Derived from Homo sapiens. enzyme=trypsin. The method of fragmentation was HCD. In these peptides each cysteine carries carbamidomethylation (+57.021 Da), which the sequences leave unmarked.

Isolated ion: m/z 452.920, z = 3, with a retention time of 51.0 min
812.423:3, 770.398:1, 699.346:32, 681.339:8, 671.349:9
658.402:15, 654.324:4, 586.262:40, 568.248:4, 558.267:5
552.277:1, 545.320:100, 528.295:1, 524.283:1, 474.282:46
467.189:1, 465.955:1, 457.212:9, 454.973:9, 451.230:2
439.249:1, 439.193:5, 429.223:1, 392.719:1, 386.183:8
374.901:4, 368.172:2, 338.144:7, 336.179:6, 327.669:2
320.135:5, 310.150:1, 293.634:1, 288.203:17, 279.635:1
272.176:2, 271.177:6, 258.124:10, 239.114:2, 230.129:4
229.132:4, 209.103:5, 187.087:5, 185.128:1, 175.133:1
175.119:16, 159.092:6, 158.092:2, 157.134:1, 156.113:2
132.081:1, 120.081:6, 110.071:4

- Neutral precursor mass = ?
  By the relation M = (m/z − 1.00728) × 3, M is 1355.738 Da.

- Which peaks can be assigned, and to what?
  y1 175.119
y2 288.203
y3 474.282
y4 545.320
y5 658.402
b3 386.183
b5 586.262
b5++ 293.634
b6 699.346
b7 812.423
y1-NH3 158.092
y2-NH3 271.177
y3-NH3++ 229.132
y4-NH3 528.295
b3-H2O 368.172
b5-H2O 568.248
b6-H2O 681.339
a5 558.267
a6 671.349
internal IA-CO 157.134
internal IA 185.128
internal HA 209.103
internal AW-CO 230.129
internal TH 239.114
internal AW 258.124
internal THA 310.150
internal HAE-H2O 320.135
internal HAE 338.144
internal THAE 439.193
internal HAEI 451.230
immonium H 110.071
immonium F 120.081
immonium W 159.092

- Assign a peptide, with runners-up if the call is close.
  FTHAEIIAWIR
ID confidence: 99%
Also possible: none found

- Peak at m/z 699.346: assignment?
  m/z 699.346 corresponds to b6, i.e. the first 6 residues (FTHAEI), charge 1+.

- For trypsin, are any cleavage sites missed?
  No site was missed.

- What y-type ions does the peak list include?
  y1, y2, y3, y4 and y5.

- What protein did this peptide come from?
  Dual specificity protein phosphatase CDC14A (CDC14A, Q9UNH5), residues 299 to 309.